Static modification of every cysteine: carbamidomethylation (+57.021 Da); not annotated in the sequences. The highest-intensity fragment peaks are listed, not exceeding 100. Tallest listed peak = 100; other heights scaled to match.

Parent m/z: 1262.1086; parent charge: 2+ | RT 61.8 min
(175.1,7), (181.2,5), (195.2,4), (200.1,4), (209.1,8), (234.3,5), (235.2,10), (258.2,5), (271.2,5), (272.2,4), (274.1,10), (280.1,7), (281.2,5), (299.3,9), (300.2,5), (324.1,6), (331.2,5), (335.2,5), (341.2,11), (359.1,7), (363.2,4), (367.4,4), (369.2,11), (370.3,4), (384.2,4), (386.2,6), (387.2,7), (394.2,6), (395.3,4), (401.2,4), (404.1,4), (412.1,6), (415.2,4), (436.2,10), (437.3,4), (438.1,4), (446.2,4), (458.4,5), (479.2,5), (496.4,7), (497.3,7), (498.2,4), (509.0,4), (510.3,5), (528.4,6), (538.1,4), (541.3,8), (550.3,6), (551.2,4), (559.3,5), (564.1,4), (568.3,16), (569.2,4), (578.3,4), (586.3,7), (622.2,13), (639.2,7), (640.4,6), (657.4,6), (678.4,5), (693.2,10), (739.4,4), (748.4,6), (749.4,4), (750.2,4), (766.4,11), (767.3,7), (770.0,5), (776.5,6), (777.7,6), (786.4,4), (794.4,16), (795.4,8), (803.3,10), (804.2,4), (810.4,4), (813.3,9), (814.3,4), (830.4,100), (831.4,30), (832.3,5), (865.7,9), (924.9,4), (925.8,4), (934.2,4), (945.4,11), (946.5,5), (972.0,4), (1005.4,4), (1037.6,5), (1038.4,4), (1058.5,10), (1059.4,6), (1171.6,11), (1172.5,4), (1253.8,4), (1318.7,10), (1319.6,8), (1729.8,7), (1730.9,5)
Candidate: ESGLQAAHPNSIFLIDHAWTCR [99%]
Modifications: only the fixed ones
Chemical formula: C111H167N33O33S
Monoisotopic mass: 2522.2125 Da
Precursor mass error: -3.9 ppm
Backbone bonds with an ion: 16 of 21
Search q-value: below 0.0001
Neutral mass: 2522.203 Da
Peak annotations: 175.1: y(1), 274.1: b(3), 335.2: y(2), 359.1: a(4), 369.2: b(4)-H2O, 370.3: b(4)-H2O 13C, 387.2: b(4), 436.2: y(3), 437.3: y(3) 13C, 568.3: b(6)-H2O, 586.3: b(6), 622.2: y(4), 639.2: b(7)-H2O, 657.4: b(7), 693.2: y(5), 766.4: a(8), 776.5: b(8)-H2O, 794.4: b(8), 795.4: b(8) 13C, 813.3: y(6)-NH3, 814.3: y(6)-NH3 13C, 830.4: y(6), 831.4: y(6) 13C, 865.7: y(14)++, 945.4: y(7), 946.5: y(7) 13C, 1005.4: b(10), 1058.5: y(8), 1059.4: y(8) 13C, 1171.6: y(9), 1172.5: y(9) 13C, 1318.7: y(10), 1319.6: y(10) 13C, 1729.8: y(14), 1730.9: y(14) 13C

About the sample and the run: The origin of the sample is Homo sapiens. The sample: run type: fraction series; strain: HCCLM3; material: cultured cells; health: hepatocellular carcinoma; medium: DMEM with 10% fetal bovine serum; extract: whole-cell lysate tryptic peptides, high-pH reversed-phase fractionated; fraction: 6. Proteolytic enzyme: trypsin. Fragment spectra were generated by HCD and measured on Q Exactive HF. Fragments were measured at unit resolution, so match them within 0.5 m/z.